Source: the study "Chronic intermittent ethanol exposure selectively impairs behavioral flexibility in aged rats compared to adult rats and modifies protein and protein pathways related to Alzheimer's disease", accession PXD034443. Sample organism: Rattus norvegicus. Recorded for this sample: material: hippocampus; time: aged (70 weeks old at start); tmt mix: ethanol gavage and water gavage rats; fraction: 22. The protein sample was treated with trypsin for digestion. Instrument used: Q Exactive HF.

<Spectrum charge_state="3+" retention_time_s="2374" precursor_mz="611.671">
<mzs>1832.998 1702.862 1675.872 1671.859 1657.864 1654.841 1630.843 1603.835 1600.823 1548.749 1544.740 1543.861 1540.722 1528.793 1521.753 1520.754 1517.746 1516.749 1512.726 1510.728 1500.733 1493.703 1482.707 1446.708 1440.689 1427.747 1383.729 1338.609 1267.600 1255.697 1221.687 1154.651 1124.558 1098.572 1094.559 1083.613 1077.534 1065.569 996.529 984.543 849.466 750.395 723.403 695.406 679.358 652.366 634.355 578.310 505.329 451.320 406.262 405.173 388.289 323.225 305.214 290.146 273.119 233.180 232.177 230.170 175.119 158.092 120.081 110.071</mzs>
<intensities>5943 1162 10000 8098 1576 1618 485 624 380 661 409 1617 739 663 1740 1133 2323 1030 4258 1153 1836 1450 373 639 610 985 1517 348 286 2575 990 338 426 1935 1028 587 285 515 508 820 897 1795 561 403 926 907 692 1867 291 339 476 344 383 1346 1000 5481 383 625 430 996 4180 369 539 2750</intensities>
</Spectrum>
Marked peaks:
ion	m/z
prec	1832.998
y2	290.146
y1	175.119
y8	1255.697
b3	578.310
b5	750.395
b9	1543.861
whole tag	305.214
y10	1427.747
b4	679.358
b6	849.466
y5	984.543
y6	1083.613
imm(F)	120.081
b7	996.529
b1	406.262
int. FK(+304.21)D	695.406
y2-NH3	273.119
y1-NH3	158.092
y3	405.173
y7	1154.651
Leading candidate: (+304.21)-TGDTAVFK(+304.21)DDR
Estimated confidence: 99%
Mods: a TMTpro tag on the N-terminus and a TMTpro tag on K8
Matched intensity: 35%
Bond coverage: 9 of 10
Taxon: Rattus norvegicus
Observed mass: 1831.991 Da
Residues whose order the peaks leave open: G2-D3